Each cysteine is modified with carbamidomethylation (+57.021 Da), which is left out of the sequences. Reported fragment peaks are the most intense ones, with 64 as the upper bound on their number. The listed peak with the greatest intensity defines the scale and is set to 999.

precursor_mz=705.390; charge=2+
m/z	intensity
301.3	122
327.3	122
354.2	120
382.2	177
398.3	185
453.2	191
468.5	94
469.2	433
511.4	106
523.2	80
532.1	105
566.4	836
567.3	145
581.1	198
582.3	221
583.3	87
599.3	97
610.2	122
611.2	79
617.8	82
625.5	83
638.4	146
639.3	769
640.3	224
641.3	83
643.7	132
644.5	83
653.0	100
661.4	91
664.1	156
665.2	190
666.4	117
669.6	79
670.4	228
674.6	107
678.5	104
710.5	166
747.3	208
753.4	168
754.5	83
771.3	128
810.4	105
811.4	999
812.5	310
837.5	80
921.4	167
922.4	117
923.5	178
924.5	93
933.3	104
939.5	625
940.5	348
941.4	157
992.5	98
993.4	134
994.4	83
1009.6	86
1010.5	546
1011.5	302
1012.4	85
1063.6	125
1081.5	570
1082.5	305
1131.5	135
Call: GTGIAAQTAGIAAAAR(+10.01), probability 99%
Mods: a heavy SILAC label on R16; Calculated monoisotopic mass: 1408.7662 Da; Bonds covered: 8 of 15; Protein match: Small ribosomal subunit protein uS11m (MRPS11, P82912); Taxon: Homo sapiens; Residues whose order the peaks leave open: G1-I4, G10-I11, A13-R16
Fragment ions:
* 398.3 = y4+
* 469.2 = y5+
* 639.3 = y7+
* 710.5 = y8+
* 811.4 = y9+
* 939.5 = y10+
* 1010.5 = y11+
* 1081.5 = y12+
* 599.3 = b7+
* 771.3 = b9+
* 992.5 = y11-H2O+
* 1063.6 = y12-H2O+
* 382.2 = b5-H2O+
* 453.2 = b6-H2O+
* 753.4 = b9-H2O+
* 810.4 = b10-H2O+
* 923.5 = b11-H2O+
* 582.3 = b7-NH3+ or y6+
* 640.3 = y7+ isotope
* 754.5 = b9-H2O+ isotope
* 812.5 = y9+ isotope
* 924.5 = b11-H2O+ isotope
* 940.5 = y10+ isotope
* 1011.5 = y11+ isotope
* 1082.5 = y12+ isotope

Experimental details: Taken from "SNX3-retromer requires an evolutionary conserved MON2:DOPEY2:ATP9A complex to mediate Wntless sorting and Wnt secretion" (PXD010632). Derived from Homo sapiens. Recorded for this sample: strain: RPE-1; material: cell lysate; extract: GFP nanotrap immunoprecipitation; silac channels: GFP (light), GFP-SNX3 (medium), GFP-SNX12 (heavy). Enzyme: trypsin. Spectra from LTQ Orbitrap Velos, fragmentation method CID. Expect fragment mass errors of up to 0.5 m/z.